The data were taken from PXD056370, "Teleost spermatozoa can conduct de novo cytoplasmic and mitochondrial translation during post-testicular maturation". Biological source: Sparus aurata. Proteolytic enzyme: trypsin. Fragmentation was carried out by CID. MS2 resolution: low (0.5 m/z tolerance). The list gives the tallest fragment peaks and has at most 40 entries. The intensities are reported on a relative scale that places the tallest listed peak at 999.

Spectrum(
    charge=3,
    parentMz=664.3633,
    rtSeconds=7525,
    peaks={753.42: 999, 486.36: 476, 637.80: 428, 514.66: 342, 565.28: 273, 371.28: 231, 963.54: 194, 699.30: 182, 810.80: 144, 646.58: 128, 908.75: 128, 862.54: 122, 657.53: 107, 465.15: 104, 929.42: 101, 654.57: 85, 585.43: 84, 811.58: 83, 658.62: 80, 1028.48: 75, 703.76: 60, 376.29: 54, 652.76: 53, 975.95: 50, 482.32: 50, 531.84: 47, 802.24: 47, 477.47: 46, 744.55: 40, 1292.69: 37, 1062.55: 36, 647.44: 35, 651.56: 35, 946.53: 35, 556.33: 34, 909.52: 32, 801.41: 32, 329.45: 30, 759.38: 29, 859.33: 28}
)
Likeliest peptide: [+229.1629]-VLPDFQVTYNVDPVR 99%
Elemental formula: C89[13C]4H144N21[15N]O26
Monoisotopic mass: 1990.0727 Da
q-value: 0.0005
Precursor neutral mass: 1990.068 Da
Stretches of unproven order: L2-D4, P13-R15
Peak labels:
371.28 y3
486.36 y4
585.43 y5
699.30 y6
862.54 y7
963.54 y8
482.32 y8^2+
1062.55 y9
531.84 y9^2+
329.45 b1
654.57 b4
801.41 b5
514.66 b7^2+
565.28 b8^2+
1292.69 b9
753.42 b11^2+
810.80 b12^2+
946.53 y8-NH3
556.33 b8-H2O^2+
637.80 b9-H2O^2+
744.55 b11-H2O^2+